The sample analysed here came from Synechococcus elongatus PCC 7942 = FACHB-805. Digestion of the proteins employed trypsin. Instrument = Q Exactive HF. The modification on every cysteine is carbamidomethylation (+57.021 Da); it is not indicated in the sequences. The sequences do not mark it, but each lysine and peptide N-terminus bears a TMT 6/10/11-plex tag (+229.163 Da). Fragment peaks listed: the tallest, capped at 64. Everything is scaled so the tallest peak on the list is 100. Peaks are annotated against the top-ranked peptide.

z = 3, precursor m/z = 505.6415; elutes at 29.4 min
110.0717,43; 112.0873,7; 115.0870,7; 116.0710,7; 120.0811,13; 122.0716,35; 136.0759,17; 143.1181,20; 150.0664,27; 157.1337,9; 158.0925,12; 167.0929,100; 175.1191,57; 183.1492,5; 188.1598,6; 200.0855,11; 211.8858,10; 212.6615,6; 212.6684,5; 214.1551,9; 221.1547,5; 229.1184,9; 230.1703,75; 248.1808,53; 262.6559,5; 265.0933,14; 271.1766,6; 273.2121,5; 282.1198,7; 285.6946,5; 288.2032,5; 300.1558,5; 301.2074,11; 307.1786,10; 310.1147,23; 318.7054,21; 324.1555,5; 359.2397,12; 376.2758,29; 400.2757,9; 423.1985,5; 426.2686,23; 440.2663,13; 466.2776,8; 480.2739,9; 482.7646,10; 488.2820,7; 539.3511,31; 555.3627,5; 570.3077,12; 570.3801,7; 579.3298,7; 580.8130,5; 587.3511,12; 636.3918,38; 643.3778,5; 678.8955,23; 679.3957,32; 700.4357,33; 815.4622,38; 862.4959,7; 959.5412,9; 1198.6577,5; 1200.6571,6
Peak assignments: 376.2758 -> y1, 636.3918 -> y3, 862.4959 -> y5, 959.5412 -> y6, 480.2739 -> y6 2+, 301.2074 -> b1, 400.2757 -> b2, 440.2663 -> b6 2+, 539.3511 -> b3-NH3, 273.2121 -> a1, 112.0873 -> immonium R-NH3, 136.0759 -> immonium Y, 230.1703 -> intact tag
Leading candidate: AVRPPEPYK
Reliability: high
Modifications: only the fixed ones | Formula: C65[13C]8H117N15[15N]2O17 | Precursor mass error: +0.3 ppm | Bond coverage: 6 of 8 | Protein: Large ribosomal subunit protein uL6 (rplF, Q31L21) | Protein positions: 150-158 | Precursor neutral mass: 1513.903 Da